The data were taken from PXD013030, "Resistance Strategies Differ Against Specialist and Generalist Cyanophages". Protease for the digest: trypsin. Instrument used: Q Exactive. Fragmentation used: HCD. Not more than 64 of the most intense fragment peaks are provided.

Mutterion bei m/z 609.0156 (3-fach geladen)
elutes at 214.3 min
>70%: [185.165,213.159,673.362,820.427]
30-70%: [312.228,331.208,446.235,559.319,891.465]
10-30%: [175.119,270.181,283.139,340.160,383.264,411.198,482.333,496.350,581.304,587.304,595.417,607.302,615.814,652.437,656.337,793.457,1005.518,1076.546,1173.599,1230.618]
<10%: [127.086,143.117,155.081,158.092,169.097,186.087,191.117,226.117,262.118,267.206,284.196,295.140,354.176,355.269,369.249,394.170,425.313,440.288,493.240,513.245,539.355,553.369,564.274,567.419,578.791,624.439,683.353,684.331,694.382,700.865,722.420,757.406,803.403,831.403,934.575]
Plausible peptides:
  LVVLGLGPANAFNLDGVR [0.99]
Modified residues: none
Monoisotopic mass: 1824.0258 Da
Mass error: -0.4 ppm
Matched intensity: 86%
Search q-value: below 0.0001
Observed mass: 1824.025 Da
Order not shown by the fragments: L1-V2, G16-V17
Explained peaks: 175.119 y1 | 331.208 y3 | 446.235 y4 | 559.319 y5 | 673.362 y6 | 820.427 y7 | 891.465 y8 | 1005.518 y9 | 1076.546 y10 | 1173.599 y11 | 587.304 y11++ | 1230.618 y12 | 615.814 y12++ | 700.865 y14++ | 757.406 y15++ | 213.159 b2 | 312.228 b3 | 425.313 b4 | 482.333 b5 | 595.417 b6 | 652.437 b7 | 934.575 b10 | 158.092 y1-NH3 | 656.337 y6-NH3 | 803.403 y7-NH3 | 578.791 y11-NH3++ | 607.302 y12-NH3++ | 185.165 a2 | 567.419 a6 | 624.439 a7 | 127.086 internal-GP-CO | 155.081 internal-GP | 169.097 internal-PA | 186.087 internal-AN | 226.117 internal-GPA | 262.118 internal-FN | 270.181 internal-VLG | 283.139 internal-PAN | 284.196 internal-LGL | 340.160 internal-GPAN | 354.176 internal-PANA | 369.249 internal-VVLG | 383.264 internal-VLGL